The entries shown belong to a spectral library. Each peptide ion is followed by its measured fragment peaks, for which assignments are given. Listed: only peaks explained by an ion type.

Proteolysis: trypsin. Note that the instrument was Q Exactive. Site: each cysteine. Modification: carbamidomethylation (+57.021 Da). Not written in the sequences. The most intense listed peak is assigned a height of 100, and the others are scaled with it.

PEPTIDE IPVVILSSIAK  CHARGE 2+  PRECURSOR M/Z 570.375
129.102 24 y1-H2O
130.086 14 y1-NH3
147.113 26 y1
183.150 25 a2
201.123 8 y2-NH3
211.144 29 b2
218.150 24 y2
270.145 8 int. LSS-H2O
288.157 7 int. LSS
296.198 46 int. PVV
310.213 13 b3
312.228 7 int. VVI
331.233 7 y3
359.193 4 int. SSIA
381.286 10 a4
409.282 19 b4
418.264 10 y4
505.297 29 y5
522.367 6 b5
618.384 41 y6
731.467 50 y7
830.536 100 y8
929.605 35 y9
1026.645 16 y10
Probability correct: 99%

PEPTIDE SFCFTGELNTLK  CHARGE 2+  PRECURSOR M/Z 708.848
102.056 9 imm E
120.081 52 imm F
129.103 31 y1-H2O
130.087 12 y1-NH3
133.043 82 imm C(cam)
147.113 18 y1
159.077 4 int. TG
187.071 3 int. GE
200.140 3 int. LN-CO
207.113 100 a2
215.140 3 int. TL
216.098 9 int. NT
217.098 2 b2-H2O
228.134 8 int. LN
235.110 18 b2
243.134 2 int. EL
249.122 5 int. FT
260.198 7 y2
280.112 36 int. FC-CO
288.120 7 int. TGE
300.154 3 int. GEL
308.107 9 int. FC
311.171 6 int. LNT-H2O
329.181 3 int. LNT
361.245 5 y3
391.143 2 int. CFT-H2O
395.138 14 b3
401.203 3 int. TGEL
409.153 3 int. CFT
458.262 3 y4-NH3
475.287 14 y4
588.368 13 y5
774.436 12 y7
858.463 6 y8-NH3
875.486 39 y8
1022.556 13 y9
1182.590 3 y10
Probability correct: 99%